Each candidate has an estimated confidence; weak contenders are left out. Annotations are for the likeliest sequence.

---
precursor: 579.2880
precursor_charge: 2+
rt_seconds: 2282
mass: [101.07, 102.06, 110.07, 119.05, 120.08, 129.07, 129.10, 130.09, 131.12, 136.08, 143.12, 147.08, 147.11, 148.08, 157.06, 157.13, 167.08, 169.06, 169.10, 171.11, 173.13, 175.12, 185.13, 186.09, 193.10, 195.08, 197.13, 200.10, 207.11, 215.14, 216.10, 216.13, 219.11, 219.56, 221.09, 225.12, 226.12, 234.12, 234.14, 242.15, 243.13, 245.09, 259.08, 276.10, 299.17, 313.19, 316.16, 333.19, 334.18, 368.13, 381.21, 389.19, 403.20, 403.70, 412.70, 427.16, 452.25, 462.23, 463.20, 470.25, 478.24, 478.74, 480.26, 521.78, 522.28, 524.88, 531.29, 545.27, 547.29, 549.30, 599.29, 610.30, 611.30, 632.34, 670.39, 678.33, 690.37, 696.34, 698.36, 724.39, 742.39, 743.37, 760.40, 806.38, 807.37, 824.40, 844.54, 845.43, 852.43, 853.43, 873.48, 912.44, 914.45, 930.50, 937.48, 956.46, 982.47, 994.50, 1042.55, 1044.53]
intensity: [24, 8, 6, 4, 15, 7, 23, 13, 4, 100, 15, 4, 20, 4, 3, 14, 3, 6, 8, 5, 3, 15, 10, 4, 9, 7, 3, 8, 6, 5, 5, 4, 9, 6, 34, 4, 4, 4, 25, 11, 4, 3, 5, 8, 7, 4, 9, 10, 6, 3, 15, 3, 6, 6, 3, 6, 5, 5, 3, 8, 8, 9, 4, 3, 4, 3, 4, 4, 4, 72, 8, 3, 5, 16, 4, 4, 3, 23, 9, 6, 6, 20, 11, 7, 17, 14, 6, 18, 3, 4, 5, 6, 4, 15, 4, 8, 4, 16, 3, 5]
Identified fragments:
- y1 +K, 147.11
- y2 +S, 234.14
- y3 +F, 381.21
- y4 +A, 452.25
- y5 +P, 549.30
- y6 +M[+15.9949], 696.34
- y7 +Q, 824.40
- y7^2+, 412.70
- y8 +I, 937.48
- y9 +G, 994.50
- b2 +YG, 221.09
- b3 +I, 334.18
- b4 +Q, 462.23
- y1-H2O, 129.10
- y1-NH3, 130.09
- y2-H2O, 216.13
- y5-H2O, 531.29
- y6-CH4SO, 632.34
- y7-CH4SO, 760.40
- y7-H2O, 806.38
- y7-NH3, 807.37
- y7-H2O^2+, 403.70
- y8-CH4SO, 873.48
- y9-CH4SO, 930.50
- b3-H2O, 316.16
- b5-CH4SO, 545.27
- a2, 193.10
- prec-CH4SO^2+, 547.29
- internal-GI-CO, 143.12
- internal-PA, 169.10
- internal-GI, 171.11
- internal-AF, 219.11
- internal-IQ, 242.15
- internal-M[+15.9949]P, 245.09
- internal-QM[+15.9949], 276.10
- internal-GIQ, 299.17
- internal-IQM[+15.9949], 389.19
- internal-PAFS, 403.20
- internal-M[+15.9949]PAF, 463.20
- immonium Q, 101.07
- immonium F, 120.08
- immonium Y, 136.08
Possible identities:
- YGIQM[+15.9949]PAFSK 0.99
Chemical formula: C53H80N12O15S | Error: +2.4 ppm | Explained intensity: 64% | Cleavages seen: 9 of 9 | Species: Homo sapiens
Another precursor seems to contribute: LAQFVEHWK, 2+, precursor 579.31. Ions: b2 185.13, b3 313.19, y2 333.19, y3 470.25, y4 599.29, y5 698.36, y6 845.43, y8 1044.53

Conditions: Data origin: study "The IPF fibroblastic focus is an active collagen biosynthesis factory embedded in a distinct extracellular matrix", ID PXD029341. Species of origin: Homo sapiens. Experimental condition: material: lung tissue, laser capture microdissected; clinical group: non-fibrotic control. Proteolysis: trypsin. Fragment spectra were generated by HCD and measured on Q Exactive HF.